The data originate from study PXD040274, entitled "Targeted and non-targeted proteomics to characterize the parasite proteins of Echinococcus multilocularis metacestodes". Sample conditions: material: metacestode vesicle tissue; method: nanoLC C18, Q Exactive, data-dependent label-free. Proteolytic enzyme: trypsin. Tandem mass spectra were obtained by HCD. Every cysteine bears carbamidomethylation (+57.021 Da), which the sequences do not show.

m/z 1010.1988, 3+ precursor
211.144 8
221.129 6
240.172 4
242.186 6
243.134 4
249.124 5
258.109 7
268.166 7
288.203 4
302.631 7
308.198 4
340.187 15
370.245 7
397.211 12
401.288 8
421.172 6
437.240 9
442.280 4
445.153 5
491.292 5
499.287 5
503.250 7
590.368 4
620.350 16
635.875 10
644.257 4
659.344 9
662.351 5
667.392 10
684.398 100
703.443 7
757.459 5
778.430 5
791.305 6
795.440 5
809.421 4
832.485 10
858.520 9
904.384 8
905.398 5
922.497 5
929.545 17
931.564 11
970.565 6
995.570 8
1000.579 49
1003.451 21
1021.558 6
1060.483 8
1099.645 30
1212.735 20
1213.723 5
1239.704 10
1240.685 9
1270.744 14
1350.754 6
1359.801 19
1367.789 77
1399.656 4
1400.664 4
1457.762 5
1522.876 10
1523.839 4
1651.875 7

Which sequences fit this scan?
{"AAGEEWM[Oxidation]LVGPLEYVPPIEVEIVSTRK": "high, 99%"}

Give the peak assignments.
ion	m/z
y4	491.292
y5	590.368
y6	703.443
y7	832.485
y8	931.564
y11	1270.744
y11++	635.875
y12	1367.789
y12++	684.398
b6	644.257
b7	791.305
b8	904.384
b9	1003.451
b10	1060.483
b13	1399.656
y12-NH3	1350.754
internal-PL	211.144
internal-LE	243.134
internal-AGE	258.109
internal-GPL	268.166
internal-PPI	308.198
internal-PLE	340.187
internal-GPLE	397.211
internal-PPIE	437.240
internal-PLEY	503.250
b13 13C	1400.664
Probable co-eluting peptide: LKQEYFLVAATIQDIIR (2+, m/z 1011.08): b2 242.186, y2 288.203, b3 370.245, y3 401.288, b4 499.287, b5 662.351, y6 757.459, b6 809.421, b7 922.497, y8 929.545, y9 1000.579, y10 1099.645, y11 1212.735, y12 1359.801